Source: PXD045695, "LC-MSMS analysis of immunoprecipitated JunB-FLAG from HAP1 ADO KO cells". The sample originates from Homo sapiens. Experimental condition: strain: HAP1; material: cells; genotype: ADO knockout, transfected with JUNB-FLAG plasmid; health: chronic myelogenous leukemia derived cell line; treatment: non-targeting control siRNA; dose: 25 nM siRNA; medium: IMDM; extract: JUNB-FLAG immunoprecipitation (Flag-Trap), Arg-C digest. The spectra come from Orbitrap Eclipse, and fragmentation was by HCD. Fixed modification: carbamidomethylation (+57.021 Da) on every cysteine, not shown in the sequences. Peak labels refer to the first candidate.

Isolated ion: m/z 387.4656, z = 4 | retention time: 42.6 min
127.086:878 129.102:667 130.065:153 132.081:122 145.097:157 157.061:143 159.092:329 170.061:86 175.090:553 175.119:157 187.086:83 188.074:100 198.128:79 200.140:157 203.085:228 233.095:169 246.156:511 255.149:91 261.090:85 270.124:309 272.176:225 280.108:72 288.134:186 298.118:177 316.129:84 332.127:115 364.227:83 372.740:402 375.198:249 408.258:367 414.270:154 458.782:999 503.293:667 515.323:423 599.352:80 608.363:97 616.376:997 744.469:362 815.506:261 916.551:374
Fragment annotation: 159.092 is imm(W) | 175.090 is a2 | 175.119 is y1 | 200.140 is int AK | 203.085 is b2 | 233.095 is int ME-CO | 246.156 is y2 | 261.090 is int ME | 288.134 is int EW-CO | 298.118 is int EW-H2O | 316.129 is int EW | 332.127 is b3 | 364.227 is y6-NH3^2+ | 372.740 is y6^2+ | 375.198 is y3 | 408.258 is y7^2+ | 414.270 is int ITAK | 458.782 is y8^2+ | 503.293 is y4 | 515.323 is y9^2+ | 599.352 is y5-NH3 | 608.363 is y10^2+ | 616.376 is y5 | 744.469 is y6 | 815.506 is y7 | 916.551 is y8
Assignment: AMEWITAKLKEAR, probability 99%
Molecular formula: C69H115N19O19S; Theoretical neutral mass: 1545.8337 Da; Matched intensity: 72%; Cleavages seen: 11 of 12; Protein's organism: Homo sapiens; Order not fixed by the main ion series: A1-M2